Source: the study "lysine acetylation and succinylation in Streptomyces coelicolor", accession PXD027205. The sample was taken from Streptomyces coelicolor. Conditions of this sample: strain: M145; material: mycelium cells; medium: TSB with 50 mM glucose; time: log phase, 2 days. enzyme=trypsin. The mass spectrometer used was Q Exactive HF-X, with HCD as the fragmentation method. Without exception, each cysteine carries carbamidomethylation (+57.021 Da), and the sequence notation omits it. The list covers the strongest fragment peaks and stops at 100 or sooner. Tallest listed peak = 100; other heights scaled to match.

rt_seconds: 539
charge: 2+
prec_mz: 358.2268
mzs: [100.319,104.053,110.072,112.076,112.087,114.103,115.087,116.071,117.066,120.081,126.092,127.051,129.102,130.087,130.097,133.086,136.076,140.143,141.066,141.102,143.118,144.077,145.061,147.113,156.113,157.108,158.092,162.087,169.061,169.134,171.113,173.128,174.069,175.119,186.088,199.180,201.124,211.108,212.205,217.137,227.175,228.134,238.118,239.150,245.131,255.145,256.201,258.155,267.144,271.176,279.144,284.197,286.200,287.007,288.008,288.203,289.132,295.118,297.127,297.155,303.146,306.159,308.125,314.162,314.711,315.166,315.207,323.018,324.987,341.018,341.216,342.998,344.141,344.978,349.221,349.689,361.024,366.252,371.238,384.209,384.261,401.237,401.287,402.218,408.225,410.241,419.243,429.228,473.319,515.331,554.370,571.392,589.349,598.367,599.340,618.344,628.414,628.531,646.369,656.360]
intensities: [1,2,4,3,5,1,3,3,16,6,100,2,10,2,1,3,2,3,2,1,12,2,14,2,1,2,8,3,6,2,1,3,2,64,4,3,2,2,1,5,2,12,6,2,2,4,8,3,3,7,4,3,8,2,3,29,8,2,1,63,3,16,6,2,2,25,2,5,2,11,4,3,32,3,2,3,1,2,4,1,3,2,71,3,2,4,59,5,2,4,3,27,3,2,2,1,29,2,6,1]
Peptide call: SGAVLLR
P(correct): 80%
What each peak is: y(1)+ 175.119 | y(2)+ 288.203 | y(3)+ 401.287 | y(5)+ 571.392 | y(5)++ 286.200 | y(6)+ 628.414 | y(6)++ 314.711 | b(2)+ 145.061 | b(4)+ 315.166 | y(1)-H2O+ 157.108 | y(1)-NH3+ 158.092 | y(2)-NH3+ 271.176 | y(3)-NH3+ 384.261 | y(5)-NH3+ 554.370 | b(2)-H2O+ 127.051 | b(4)-H2O+ 297.155 | b(5)-H2O+ 410.241 | a(2)+ 117.066 | parent-H2O++ 349.221 | AV-CO internal 143.118 | AV internal 171.113 | LL-CO internal 199.180 | LL internal 227.175 | GAV internal 228.134 | AVL internal 284.197 | GAVL internal 341.216 | imm R-NH3 112.087